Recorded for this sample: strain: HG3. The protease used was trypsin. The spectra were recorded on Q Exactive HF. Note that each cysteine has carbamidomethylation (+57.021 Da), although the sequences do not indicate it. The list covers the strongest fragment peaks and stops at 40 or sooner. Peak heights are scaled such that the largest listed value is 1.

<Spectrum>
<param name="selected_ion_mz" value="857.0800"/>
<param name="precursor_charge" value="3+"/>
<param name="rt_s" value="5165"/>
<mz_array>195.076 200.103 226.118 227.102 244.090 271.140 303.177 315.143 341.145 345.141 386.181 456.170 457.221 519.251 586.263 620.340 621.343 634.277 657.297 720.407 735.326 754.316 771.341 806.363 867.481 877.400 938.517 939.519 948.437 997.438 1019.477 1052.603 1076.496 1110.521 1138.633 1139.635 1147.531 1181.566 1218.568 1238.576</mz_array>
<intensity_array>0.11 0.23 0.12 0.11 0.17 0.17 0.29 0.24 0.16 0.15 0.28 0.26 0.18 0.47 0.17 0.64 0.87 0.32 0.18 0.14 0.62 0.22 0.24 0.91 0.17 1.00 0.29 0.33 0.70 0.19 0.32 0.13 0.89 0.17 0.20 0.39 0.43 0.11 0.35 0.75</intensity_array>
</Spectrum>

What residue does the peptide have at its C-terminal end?
Arginine (R).

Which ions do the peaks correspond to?
200.103 int(AAG); 227.102 int(PE); 271.140 int(AAGA); 303.177 y2; 315.143 b3; 341.145 int(NPE); 345.141 int(SEQ); 386.181 b4; 457.221 b5; 519.251 y4; 586.263 b6; 634.277 y5; 657.297 b7; 735.326 y6; 754.316 b8-17; 771.341 b8; 806.363 y7; 877.400 y8; 948.437 y9; 997.438 b10; 1019.477 y10; 1076.496 y11; 1110.521 b11; 1147.531 y12; 1181.566 b12; 1218.568 y13; 1238.576 b13

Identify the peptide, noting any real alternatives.
AGWAAEANPEIAGIAAGAAAATDSEQR 99%

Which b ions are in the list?
b3, b4, b5, b6, b7, b8, b10, b11, b12 and b13.

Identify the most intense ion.
The peak at m/z 877.400 is y8: the last 8 residues (AATDSEQR), charge 1+.

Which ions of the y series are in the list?
y2, y4, y5, y6, y7, y8, y9, y10, y11, y12 and y13.